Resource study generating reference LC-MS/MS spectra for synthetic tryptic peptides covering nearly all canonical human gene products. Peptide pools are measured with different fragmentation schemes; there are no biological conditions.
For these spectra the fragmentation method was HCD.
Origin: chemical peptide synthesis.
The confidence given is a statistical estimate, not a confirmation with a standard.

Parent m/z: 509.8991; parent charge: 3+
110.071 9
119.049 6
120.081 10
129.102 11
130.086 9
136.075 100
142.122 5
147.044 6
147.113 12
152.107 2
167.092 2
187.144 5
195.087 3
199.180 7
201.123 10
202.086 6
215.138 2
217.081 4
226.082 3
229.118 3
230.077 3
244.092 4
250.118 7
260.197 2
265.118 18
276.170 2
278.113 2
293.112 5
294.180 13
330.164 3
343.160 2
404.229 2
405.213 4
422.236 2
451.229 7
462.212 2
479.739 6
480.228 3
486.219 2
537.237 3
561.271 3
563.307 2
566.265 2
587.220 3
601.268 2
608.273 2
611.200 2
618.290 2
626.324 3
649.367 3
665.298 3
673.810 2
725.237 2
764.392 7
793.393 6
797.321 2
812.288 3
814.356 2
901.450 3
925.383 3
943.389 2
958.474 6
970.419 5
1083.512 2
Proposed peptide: YENYGHDNLQFK - almost certain
Modified residues: none | Monoisotopic mass: 1526.6790 Da | Mass error: -2.3 ppm | Residues whose order the peaks leave open: Y1-E2, N8-L9
Peak assignments: 147.113 y1 +K | 294.180 y2 +F | 422.236 y3 +Q | 649.367 y5 +NL | 764.392 y6 +D | 901.450 y7 +H | 451.229 y7++ | 958.474 y8 +G | 479.739 y8++ | 561.271 y9++ +Y | 618.290 y10++ +N | 293.112 b2 +YE | 129.102 y1-H2O | 130.086 y1-NH3 | 276.170 y2-H2O | 404.229 y3-H2O | 405.213 y3-NH3 | 673.810 y11-H2O++ | 265.118 a2 | 167.092 internal GH-CO | 195.087 internal GH | 226.082 internal EN-H2O | 230.077 internal DN | 244.092 internal EN | 250.118 internal NY-CO | 278.113 internal NY | 343.160 internal DNL | 110.071 imm H | 120.081 imm F | 136.075 imm Y